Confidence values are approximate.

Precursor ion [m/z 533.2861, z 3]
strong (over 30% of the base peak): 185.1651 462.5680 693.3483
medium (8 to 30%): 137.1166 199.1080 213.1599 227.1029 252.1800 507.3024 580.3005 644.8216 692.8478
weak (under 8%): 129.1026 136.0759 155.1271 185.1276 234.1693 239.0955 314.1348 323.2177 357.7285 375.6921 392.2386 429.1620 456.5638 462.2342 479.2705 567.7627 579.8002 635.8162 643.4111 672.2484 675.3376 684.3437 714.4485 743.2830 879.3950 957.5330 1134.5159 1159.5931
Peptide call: IVPESDNEAK[Label:13C(6)15N(2)]PSAPK[Label:13C(6)15N(2)], probability 0.99
Mods: a heavy SILAC label on K10 and a heavy SILAC label on K15
Elemental formula: C56[13C]12H112N14[15N]4O25
Monoisotopic mass: 1596.8330 Da
Precursor mass error: +2.2 ppm
Neutral mass: 1596.836 Da
Peak assignments:
| m/z | ion |
|---|---|
| 155.1271 | y(1) |
| 252.1800 | y(2) |
| 323.2177 | y(3) |
| 507.3024 | y(5) |
| 643.4111 | y(6) |
| 714.4485 | y(7) |
| 357.7285 | y(7)(2+) |
| 957.5330 | y(9) |
| 479.2705 | y(9)(2+) |
| 1159.5931 | y(11) |
| 580.3005 | y(11)(2+) |
| 644.8216 | y(12)(2+) |
| 693.3483 | y(13)(2+) |
| 462.5680 | y(13)(3+) |
| 213.1599 | b(2) |
| 137.1166 | y(1)-H2O |
| 234.1693 | y(2)-H2O |
| 392.2386 | y(4)-H2O |
| 635.8162 | y(12)-H2O(2+) |
| 684.3437 | y(13)-H2O(2+) |
| 185.1651 | a(2) |
| 199.1080 | int PE-CO |
| 227.1029 | int PE |
| 314.1348 | int PES |
| 429.1620 | int PESD |
| 672.2484 | int PESDNE |

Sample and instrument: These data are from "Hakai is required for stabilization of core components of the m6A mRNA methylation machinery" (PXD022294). Source species: Drosophila melanogaster. Sample details: strain: S2R+; material: cells; silac mix: Hakai knockdown (heavy) vs lacZ control knockdown (light), forward. The digestion used trypsin. Fragmentation: HCD; instrument: Q Exactive Plus.